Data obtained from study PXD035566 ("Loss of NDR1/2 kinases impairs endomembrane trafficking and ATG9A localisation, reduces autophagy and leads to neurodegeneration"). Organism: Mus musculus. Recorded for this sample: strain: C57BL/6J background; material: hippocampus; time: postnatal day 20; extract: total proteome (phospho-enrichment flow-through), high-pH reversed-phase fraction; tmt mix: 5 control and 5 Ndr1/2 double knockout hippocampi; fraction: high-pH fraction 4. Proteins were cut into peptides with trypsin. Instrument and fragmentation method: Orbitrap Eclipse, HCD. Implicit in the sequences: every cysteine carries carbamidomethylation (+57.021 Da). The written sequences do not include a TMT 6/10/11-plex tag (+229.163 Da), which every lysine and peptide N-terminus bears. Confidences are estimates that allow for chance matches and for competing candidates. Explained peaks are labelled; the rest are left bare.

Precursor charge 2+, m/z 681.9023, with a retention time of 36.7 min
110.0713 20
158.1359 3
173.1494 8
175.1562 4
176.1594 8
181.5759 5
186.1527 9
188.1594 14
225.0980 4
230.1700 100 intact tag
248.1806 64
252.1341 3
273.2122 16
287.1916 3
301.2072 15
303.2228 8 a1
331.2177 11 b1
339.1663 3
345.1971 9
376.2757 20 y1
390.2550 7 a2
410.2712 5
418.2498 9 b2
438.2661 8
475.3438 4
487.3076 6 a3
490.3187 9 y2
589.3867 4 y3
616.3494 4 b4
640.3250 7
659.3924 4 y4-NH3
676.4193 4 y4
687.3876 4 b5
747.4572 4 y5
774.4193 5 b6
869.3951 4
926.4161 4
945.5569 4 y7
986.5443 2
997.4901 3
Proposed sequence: TSPTASVNK, very high
Theoretical neutral mass: 1361.7920 Da
Cleavages seen: 7 of 8
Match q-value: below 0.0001
Species: Mus musculus
Neutral mass: 1361.790 Da
Stretches of unproven order: P3-T4